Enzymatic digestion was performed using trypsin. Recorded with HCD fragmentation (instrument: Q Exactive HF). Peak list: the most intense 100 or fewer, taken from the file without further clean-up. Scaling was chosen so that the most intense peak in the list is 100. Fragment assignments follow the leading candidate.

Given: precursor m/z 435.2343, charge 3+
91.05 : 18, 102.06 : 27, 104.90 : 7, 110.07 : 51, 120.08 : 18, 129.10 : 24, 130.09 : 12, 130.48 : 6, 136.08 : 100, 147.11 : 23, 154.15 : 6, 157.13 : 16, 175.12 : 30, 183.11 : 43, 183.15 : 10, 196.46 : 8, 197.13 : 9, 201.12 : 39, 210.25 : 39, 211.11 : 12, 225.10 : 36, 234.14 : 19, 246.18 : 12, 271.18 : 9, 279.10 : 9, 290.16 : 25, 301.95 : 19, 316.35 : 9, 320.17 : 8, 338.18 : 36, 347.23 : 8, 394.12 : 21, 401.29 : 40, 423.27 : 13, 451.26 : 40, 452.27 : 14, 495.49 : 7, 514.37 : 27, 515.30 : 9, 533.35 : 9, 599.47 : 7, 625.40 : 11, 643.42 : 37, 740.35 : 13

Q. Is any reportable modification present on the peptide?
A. No, none to report.

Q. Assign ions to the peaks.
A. 147.11 y(1), 234.14 y(2), 347.23 y(3), 740.35 y(6), 225.10 b(2), 338.18 b(3), 451.26 b(4), 129.10 y(1)-H2O, 130.09 y(1)-NH3, 320.17 b(3)-H2O, 423.27 a(4), 394.12 internal YDD, 110.07 H immonium, 136.08 Y immonium, 452.27 b(4) isotope

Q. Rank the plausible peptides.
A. HSLIIYDDLSK
Confidence in the match: 0.99

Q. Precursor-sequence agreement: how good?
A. Calculated m/z: 435.2346; error: -0.7 ppm.

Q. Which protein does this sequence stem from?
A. ATP synthase subunit alpha (G6F64_003234, A0A9P6XFD3, Rhizopus oryzae), residues 301 to 311 (not unique: other genes encoding it, 3).

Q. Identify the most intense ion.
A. Ion Y immonium is the peak at m/z 136.08: the immonium ion of tyrosine.

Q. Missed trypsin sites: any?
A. No.